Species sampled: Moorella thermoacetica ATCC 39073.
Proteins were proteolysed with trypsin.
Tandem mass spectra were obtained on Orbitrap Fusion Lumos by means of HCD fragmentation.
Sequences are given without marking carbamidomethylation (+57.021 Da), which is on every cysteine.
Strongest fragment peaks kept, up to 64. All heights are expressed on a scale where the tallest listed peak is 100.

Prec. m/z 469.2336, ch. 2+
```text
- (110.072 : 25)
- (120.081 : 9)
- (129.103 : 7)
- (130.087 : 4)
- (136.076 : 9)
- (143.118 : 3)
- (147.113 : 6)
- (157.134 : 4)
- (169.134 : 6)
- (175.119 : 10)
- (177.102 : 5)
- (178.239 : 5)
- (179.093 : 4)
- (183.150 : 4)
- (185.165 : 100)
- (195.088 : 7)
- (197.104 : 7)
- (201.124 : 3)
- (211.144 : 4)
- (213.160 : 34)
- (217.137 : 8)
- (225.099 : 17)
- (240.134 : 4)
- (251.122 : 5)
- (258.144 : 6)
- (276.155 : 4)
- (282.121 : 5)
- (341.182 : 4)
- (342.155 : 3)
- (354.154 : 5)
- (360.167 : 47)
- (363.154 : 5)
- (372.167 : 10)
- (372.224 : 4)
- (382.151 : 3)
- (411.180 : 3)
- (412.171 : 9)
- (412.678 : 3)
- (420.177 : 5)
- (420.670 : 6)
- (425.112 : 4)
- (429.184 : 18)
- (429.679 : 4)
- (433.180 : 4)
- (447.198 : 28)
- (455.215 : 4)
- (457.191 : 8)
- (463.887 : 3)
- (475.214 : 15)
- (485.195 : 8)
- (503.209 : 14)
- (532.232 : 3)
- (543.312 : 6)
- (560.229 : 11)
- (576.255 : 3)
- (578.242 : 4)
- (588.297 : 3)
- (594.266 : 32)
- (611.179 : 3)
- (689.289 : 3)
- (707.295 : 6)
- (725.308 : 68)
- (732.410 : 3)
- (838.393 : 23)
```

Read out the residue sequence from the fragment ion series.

The 2+ precursor ion, m/z 469.2336, has neutral mass 936.453 Da.

Take water plus a proton (19.018) as the start and read the y series from the C-terminus:
y(n) 360.167: +341.149 = residues left unassigned
y(n) 447.198: +87.031 = S
y(n) 594.266: +147.068 = F
y(n) 725.308: +131.042 = M
y(n) 838.393: +113.085 = L/I
Taking the last y ion from MH+ leaves 99.07 = V

Partial sequence: VLMFS[341.149]. L = Leu or Ile.

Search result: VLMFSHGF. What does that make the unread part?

341.149 = HGF (calculated 341.149)
The peptide's calculated mass is 936.453 Da.

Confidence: 99%
Peak assignments: immonium H = 110.072 | immonium F = 120.081 | a2+ = 185.165 | HG internal = 195.088 | SH-CO internal = 197.104 | b2+ = 213.160 | SH internal = 225.099 | SHG internal = 282.121 | y3-H2O+ = 342.155 | y6-H2O++ = 354.154 | y3+ = 360.167 | y6++ = 363.154 | FSH internal = 372.167 | y4-H2O+ = 429.184 | y4+ = 447.198 | MFSH internal = 503.209 | y5-H2O+ = 576.255 | y5+ = 594.266 | y6-H2O+ = 707.295 | y6+ = 725.308 | y7+ = 838.393